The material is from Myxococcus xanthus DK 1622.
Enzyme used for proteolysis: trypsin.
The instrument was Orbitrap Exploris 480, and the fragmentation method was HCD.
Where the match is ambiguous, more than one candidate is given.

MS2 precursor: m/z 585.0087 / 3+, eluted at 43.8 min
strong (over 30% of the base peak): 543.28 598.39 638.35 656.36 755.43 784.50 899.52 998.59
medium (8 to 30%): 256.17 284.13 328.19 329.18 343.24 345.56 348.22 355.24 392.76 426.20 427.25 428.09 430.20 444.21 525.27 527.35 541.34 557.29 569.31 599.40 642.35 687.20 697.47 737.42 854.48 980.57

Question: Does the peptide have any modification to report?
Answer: No, none.

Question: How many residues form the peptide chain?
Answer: It has 18 residues.

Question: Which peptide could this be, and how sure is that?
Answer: SGAIDVLVVDSVAALVPK (near certain, 99%)

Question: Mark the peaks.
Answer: int AAL 256.17, int IDV 328.19, b4 329.18, y3 343.24, int VAAL 355.24, b5-H2O 426.20, int DVLV 427.25, b5 444.21, b6-H2O 525.27, y5 527.35, b6 543.28, y6 598.39, b7-H2O 638.35, b7 656.36, y7 697.47, b8-H2O 737.42, b8 755.43, y8 784.50, y9 899.52, y10-H2O 980.57, y10 998.59

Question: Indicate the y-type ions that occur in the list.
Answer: y3, y5, y6, y7, y8, y9 and y10.

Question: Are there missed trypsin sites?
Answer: The peptide contains none.